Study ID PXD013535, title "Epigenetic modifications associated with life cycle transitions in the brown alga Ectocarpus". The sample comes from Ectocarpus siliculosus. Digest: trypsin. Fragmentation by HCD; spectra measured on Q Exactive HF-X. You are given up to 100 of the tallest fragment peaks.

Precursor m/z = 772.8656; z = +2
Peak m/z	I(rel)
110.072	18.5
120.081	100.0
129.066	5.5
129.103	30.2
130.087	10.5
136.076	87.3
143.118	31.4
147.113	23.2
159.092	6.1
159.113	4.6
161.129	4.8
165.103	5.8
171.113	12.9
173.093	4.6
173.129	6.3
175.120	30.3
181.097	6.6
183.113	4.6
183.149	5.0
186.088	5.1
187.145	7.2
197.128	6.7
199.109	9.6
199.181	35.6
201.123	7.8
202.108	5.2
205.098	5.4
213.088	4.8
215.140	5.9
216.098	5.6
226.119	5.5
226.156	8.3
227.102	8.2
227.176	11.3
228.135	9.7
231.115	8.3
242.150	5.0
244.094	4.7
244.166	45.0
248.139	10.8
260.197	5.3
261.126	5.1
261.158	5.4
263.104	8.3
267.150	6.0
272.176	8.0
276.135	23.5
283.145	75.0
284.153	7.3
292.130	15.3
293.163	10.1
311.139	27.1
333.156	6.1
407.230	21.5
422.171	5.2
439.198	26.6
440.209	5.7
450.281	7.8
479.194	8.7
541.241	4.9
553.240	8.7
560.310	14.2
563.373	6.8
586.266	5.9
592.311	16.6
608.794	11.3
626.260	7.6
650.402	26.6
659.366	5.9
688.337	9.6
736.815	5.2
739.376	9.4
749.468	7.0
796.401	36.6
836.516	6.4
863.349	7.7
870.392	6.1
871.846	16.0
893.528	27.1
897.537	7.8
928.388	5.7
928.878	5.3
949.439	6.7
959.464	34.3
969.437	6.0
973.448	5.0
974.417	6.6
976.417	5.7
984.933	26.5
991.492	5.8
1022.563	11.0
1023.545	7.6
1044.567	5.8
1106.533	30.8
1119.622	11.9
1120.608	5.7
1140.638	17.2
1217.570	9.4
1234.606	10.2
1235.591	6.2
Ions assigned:
120.081  imm. F
129.103  y1-H2O
130.087  y1-NH3
136.076  imm. Y
147.113  y1
186.088  internal GQ
205.098  internal GF
226.156  y2-H2O
244.166  y2
248.139  internal QF-CO
261.126  internal YP
276.135  internal QF
283.145  a2
292.130  internal YQ
311.139  b2
333.156  internal FGQ
407.230  y3
422.171  b3-NH3
439.198  b3
586.266  b4
592.311  y5
739.376  y6
796.401  y7
959.464  y8
1106.533  y9
1217.570  y10-NH3
Proposed sequence: FYQFYGFGQYPK, 99%
Error: +2.0 ppm; Share of listed intensity explained: 49%; Source protein: Glutathione peroxidase (GPX, D7G2W3)